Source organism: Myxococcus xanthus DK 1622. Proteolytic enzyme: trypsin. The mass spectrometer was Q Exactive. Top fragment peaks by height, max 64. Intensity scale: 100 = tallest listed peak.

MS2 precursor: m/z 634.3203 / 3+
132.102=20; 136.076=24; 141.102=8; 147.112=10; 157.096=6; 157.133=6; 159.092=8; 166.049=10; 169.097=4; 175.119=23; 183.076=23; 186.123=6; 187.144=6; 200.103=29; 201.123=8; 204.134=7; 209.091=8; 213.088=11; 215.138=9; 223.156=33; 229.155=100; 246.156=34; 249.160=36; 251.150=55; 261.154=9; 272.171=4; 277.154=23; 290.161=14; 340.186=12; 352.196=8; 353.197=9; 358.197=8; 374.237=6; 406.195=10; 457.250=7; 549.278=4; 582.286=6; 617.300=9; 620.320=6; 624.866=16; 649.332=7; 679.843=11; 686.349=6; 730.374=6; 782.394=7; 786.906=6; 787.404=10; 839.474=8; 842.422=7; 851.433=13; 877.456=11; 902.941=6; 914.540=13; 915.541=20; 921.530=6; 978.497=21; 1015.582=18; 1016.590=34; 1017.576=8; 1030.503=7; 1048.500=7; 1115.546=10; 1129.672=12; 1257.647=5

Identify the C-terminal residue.
R (arginine).

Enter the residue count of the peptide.
Residue count: 17.

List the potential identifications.
AQETLTAAHTFLQQDAR
Match confidence: confident, 99%

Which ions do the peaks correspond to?
y1+	175.119
b2-NH3+	183.076
b2+	200.103
y2+	246.156
y9-H2O++	549.278
y5+	617.300
y11-H2O++	620.320
y12++	679.843
y6+	730.374
y14++	786.906
y14++ M+1	787.404
y15-H2O++	842.422
y15++	851.433
y7+	877.456
y8+	978.497
y9+	1115.546
y11+	1257.647

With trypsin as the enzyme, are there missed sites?
None were missed.